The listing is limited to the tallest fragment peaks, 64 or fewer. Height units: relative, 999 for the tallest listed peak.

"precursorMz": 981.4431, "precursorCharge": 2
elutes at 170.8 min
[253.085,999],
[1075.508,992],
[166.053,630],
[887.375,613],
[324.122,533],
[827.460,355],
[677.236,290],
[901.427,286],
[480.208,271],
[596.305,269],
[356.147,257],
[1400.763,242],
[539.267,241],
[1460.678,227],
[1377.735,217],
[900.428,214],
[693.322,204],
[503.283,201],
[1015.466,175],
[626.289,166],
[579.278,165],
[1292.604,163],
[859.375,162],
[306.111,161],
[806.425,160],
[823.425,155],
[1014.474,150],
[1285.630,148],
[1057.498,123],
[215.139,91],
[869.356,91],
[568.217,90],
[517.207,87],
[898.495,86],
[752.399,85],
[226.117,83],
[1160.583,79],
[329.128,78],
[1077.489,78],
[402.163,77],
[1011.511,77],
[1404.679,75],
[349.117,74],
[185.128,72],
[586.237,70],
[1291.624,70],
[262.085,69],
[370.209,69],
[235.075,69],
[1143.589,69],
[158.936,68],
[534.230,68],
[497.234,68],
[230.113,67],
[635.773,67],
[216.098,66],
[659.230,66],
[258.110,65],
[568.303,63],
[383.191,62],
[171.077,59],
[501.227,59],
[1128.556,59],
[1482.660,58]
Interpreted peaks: 166.053 (y1), 253.085 (y2), 324.122 (y3), 480.208 (y5), 579.278 (y6), 693.322 (y7), 1075.508 (y11), 1285.630 (y13), 262.085 (b2), 349.117 (b3), 517.207 (b5), 677.236 (b6), 887.375 (b8), 1482.660 (b14), 235.075 (y2-H2O), 306.111 (y3-H2O), 1011.511 (y11-CH4SO), 1057.498 (y11-H2O), 659.230 (b6-H2O), 869.356 (b8-H2O), 859.375 (a8), 329.128 (PAC[+57.0215] internal), 370.209 (GVNV internal), 383.191 (PEGV internal), 497.234 (PEGVN internal), 539.267 (PAC[+57.0215]PI internal), 596.305 (PEGVNV internal)
Proposed peptide: TC[+57.0215]SPAC[+57.0215]PIPEGVNVGVASM[+15.9949]
Match probability: 99%
Theoretical neutral mass: 1960.8693 Da
Error: +1.2 ppm
Explained intensity: 59%
Cleavages seen: 11 of 18

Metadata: The sample comes from Homo sapiens. Fragmented by HCD.